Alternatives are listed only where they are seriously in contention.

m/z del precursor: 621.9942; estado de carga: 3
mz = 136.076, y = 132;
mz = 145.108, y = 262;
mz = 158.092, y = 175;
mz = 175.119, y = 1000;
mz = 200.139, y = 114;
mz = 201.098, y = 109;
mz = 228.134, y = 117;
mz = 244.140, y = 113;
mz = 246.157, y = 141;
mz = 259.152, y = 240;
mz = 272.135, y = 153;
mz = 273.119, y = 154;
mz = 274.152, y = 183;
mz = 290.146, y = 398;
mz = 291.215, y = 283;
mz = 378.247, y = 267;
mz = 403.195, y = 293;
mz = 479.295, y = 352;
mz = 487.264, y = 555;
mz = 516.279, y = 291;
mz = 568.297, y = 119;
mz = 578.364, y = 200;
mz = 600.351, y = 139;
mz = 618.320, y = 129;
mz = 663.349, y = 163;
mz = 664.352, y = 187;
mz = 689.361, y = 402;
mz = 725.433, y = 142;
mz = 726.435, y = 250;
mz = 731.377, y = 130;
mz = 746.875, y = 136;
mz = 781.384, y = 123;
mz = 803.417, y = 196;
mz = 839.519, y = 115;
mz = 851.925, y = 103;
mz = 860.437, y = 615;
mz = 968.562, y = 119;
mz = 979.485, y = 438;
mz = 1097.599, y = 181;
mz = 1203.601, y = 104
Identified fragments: 175.12: y1 +R, 290.15: y2 +N[Deamidated], 618.32: y5 +TNL, 781.38: y6 +Y, 979.49: y8 +PT, 568.30: y9++ +R, 689.36: y11++ +IE, 746.88: y12++ +D, 803.42: y13++ +L, 259.15: b1 +[iTRAQ4plex]-N, 487.26: b3 +LD, 600.35: b4 +I, 731.38: b11++, 158.09: y1-NH3, 272.14: y2-H2O, 273.12: y2-NH3, 200.14: int(NL-CO), 228.13: int(NL), 136.08: Y immonium, 145.11: whole tag
Possible peptides:
1) [iTRAQ4plex]-NLDIERPTYTNLN[Deamidated]R - 0.98
Modifications: an iTRAQ 4-plex tag on the N-terminus and deamidation on N13
Chemical formula: C77[13C]3H130N23[15N]O27
Theoretical neutral mass: 1862.9608 Da
Precursor error: -0.0 ppm
Explained intensity: 55%
Backbone bonds with an ion: 11 of 13
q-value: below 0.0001

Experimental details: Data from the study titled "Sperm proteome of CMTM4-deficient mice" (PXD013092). The sample material stems from Mus musculus. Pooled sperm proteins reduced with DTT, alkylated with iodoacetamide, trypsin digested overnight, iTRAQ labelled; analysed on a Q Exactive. Experimental condition: material: sperm; itraq mix: Cmtm4 knockout and wild type. Digest: trypsin. Which instrument? Q Exactive.